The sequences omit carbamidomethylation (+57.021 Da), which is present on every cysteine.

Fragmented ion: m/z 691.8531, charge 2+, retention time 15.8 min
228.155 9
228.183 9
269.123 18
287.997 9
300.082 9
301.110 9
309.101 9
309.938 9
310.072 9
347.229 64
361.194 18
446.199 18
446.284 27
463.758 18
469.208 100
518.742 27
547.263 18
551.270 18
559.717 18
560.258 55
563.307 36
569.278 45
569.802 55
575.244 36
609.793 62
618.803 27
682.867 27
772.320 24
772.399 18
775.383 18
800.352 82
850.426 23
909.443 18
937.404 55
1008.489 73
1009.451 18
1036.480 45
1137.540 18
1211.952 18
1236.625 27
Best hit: EDSSRPGAHVTVK
Confidence: 95%
Molecular formula: C57H95N19O21
Theoretical neutral mass: 1381.6950 Da
Precursor mass error: -2.4 ppm
Bonds covered: 6 of 12
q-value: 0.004
Neutral mass: 1381.692 Da
Order taken from the database: E1-R5, P6-A8
Peak assignments: 469.208: b9^2, 800.352: b8, 1008.489: a10, 347.229: y3, 609.793: b12-H2O^2, 560.258: b11-H2O^2, 937.404: b9, 569.278: b11^2, 1036.480: b10, 575.244: b5, 1236.625: y12-NH3, 518.742: b10^2, 618.803: b12^2, 446.199: internal DSSR, 1137.540: b11

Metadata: The material is from Oncorhynchus mykiss. Experimental condition: material: posterior intestinal mucosa; treatment: Yersinia ruckeri biotype 1 (CSF007-82) bath exposure; time: 3 days post exposure; extract: FASP tryptic digest. Proteolysis was carried out with trypsin. Data were collected on TripleTOF 5600.